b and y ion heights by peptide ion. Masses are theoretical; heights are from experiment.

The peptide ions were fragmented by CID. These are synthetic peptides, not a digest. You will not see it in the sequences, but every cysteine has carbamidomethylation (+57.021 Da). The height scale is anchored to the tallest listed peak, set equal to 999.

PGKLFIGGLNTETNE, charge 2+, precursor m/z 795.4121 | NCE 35
262.103 40 y2
283.176 140 b3
357.221 20 b7^2+
363.151 80 y3
385.732 20 b8^2+
396.261 140 b4
442.274 60 b9^2+
492.194 40 y4
499.295 30 b10^2+
543.329 280 b5
593.241 120 y5
614.340 100 b12^2+
656.413 999 b6
664.864 140 b13^2+
707.284 160 y6
713.434 380 b7
718.375 80 y13^2+
721.886 609 b14^2+
746.886 170 y14^2+
770.456 350 b8
820.368 80 y7
877.390 100 y8
883.540 370 b9
934.411 470 y9
997.583 230 b10
1047.495 310 y10
1098.631 180 b11
1194.564 110 y11
1227.673 310 b12
1307.648 40 y12
1328.721 140 b13

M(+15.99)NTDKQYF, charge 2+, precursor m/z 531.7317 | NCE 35
166.086 310 y1
262.086 230 b2
303.631 70 b5^2+
329.150 759 y2
350.669 20 y5^2+
363.133 80 b3
367.661 60 b6^2+
401.193 50 y6^2+
449.192 979 b7^2+
457.208 110 y3
458.214 80 y7^2+
478.160 90 b4
585.303 70 y4
606.255 110 b5
700.330 170 y5
734.314 999 b6
801.378 200 y6
897.377 909 b7
915.421 40 y7

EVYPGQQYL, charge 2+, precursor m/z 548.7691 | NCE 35
229.118 80 b2
295.165 60 y2
392.182 340 b3
423.224 70 y3
608.304 10 y5
674.314 70 b6
705.357 999 y6
802.373 90 b7
868.420 20 y7
965.436 120 b8

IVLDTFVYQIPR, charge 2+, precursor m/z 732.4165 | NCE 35
213.160 40 b2
272.172 519 y2
326.244 40 b3
385.256 370 y3
441.271 80 b4
461.761 30 y7^2+
512.285 30 y8^2+
513.314 360 y4
542.318 130 b5
626.340 300 y10^2+
675.874 110 y11^2+
676.378 999 y5
689.387 270 b6
775.446 589 y6
788.455 350 b7
922.515 400 y7
951.519 160 b8
1023.562 200 y8
1079.577 280 b9
1138.589 210 y9
1192.661 509 b10
1251.673 280 y10
1289.714 10 b11

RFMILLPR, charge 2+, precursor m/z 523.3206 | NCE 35
175.119 110 y1
272.172 120 y2
304.177 30 b2
331.196 20 b5^2+
385.256 60 y3
435.217 40 b3
436.265 20 b7^2+
498.340 120 y4
548.301 50 b4
611.424 150 y5
661.385 230 b5
742.464 310 y6
774.469 999 b6
871.522 150 b7
889.533 669 y7

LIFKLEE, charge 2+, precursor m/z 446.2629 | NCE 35
148.060 20 y1
227.175 290 b2
374.244 10 b3
389.721 20 y6^2+
390.187 10 y3
518.282 30 y4
665.350 999 y5
744.465 60 b6
778.435 20 y6

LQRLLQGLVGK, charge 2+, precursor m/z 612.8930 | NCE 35
204.134 280 y2
242.150 30 b2
303.203 270 y3
376.742 10 b6^2+
398.251 120 b3
405.253 50 b7^2+
416.287 50 y4
461.795 50 b8^2+
473.308 250 y5
492.322 40 y9^2+
511.335 110 b4
539.840 30 b10^2+
556.351 60 y10^2+
601.367 90 y6
624.419 150 b5
714.451 70 y7
752.478 370 b6
809.499 190 b7
827.535 120 y8
922.583 699 b8
983.636 60 y9
1021.652 999 b9
1078.673 280 b10

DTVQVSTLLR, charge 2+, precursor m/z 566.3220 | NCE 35
175.119 50 y1
217.082 40 b2
288.203 180 y2
316.150 90 b3
401.287 120 y3
408.751 100 y7^2+
444.209 160 b4
458.285 370 y8^2+
502.335 200 y4
508.809 110 y9^2+
543.277 460 b5
589.367 999 y5
630.309 80 b6
688.435 579 y6
731.357 20 b7
816.494 539 y7
844.441 80 b8
915.562 70 y8
957.525 80 b9

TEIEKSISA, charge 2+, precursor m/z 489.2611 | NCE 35
177.087 110 y2
231.098 529 b2
344.182 90 b3
344.679 10 b6^2+
374.216 80 y7^2+
377.203 10 y4
401.221 10 b7^2+
444.737 170 b8^2+
473.224 70 b4
505.298 90 y5
601.319 20 b5
634.341 270 y6
688.351 20 b6
747.425 999 y7
801.435 190 b7
888.467 40 b8

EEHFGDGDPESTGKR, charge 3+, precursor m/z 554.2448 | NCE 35
175.119 10 y1
274.661 20 y5^2+
360.235 30 y3
387.709 999 y7^2+
396.151 30 b3
461.283 30 y4
473.733 90 y9^2+
492.688 10 b9^2+
531.247 30 y10^2+
543.220 30 b4
548.315 859 y5
559.757 30 y11^2+
600.241 10 b5
633.291 140 y12^2+
677.358 30 y6
701.821 40 y13^2+
715.268 20 b6
774.410 40 y7
887.317 150 b8

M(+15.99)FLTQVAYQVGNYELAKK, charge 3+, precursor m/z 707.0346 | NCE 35
295.111 80 b2
408.195 150 b3
459.329 20 y4
461.753 20 y8^2+
509.243 20 b4
511.287 30 y9^2+
575.317 20 y10^2+
637.301 20 b5
656.848 80 y11^2+
692.367 170 y12^2+
736.370 20 b6
741.901 180 y13^2+
751.435 10 y6
805.930 220 y14^2+
807.407 80 b7
856.454 999 y15^2+
865.478 20 y7
912.996 909 y16^2+
922.499 100 y8
986.995 120 b17^2+
1021.568 50 y9
1098.529 10 b9
1149.626 10 y10
1312.690 10 y11

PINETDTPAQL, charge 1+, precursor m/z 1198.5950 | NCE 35
428.250 260 y4
454.230 110 b4
529.298 240 y5
555.277 200 b5
644.325 20 y6
670.304 500 b6
745.373 20 y7
771.352 989 b7
868.405 60 b8
874.415 80 y8
939.442 210 b9
988.458 200 y9
1067.500 999 b10

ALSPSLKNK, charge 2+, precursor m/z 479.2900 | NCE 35
147.113 40 y1
185.128 130 b2
261.156 40 y2
272.160 140 b3
295.187 20 y5^2+
343.713 140 y6^2+
369.213 80 b4
387.229 999 y7^2+
389.251 20 y3
443.771 50 y8^2+
502.335 20 y4
569.329 10 b6
589.367 40 y5
686.420 440 y6
697.424 10 b7
773.452 310 y7
811.467 180 b8